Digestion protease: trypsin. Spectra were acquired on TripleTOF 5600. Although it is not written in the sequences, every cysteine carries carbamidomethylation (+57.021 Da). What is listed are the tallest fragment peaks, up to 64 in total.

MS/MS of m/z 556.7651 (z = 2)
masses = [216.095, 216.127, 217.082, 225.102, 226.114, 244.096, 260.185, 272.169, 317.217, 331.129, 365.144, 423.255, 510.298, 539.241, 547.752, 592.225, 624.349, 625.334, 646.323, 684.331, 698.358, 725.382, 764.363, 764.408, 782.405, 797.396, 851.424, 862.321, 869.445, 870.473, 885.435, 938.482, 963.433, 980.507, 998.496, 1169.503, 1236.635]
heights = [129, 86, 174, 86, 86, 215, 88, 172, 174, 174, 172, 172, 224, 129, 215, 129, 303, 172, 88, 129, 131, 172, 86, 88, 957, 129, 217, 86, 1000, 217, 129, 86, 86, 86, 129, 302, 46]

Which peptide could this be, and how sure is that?
- GGESGTNSYIK - 99%

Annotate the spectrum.
869.445  y8
782.405  y7
624.349  y5
510.298  y4
851.424  y8-H2O
244.096  b3
547.752  precursor-H2O++
217.082  ES internal
331.129  b4
423.255  y3
725.382  y6
216.095  a3
998.496  y9
764.408  y7-H2O

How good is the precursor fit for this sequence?
Calculated m/z 556.7646 implies an error of +1.0 ppm.

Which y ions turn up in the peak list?
y3, y4, y5, y6, y7, y8 and y9.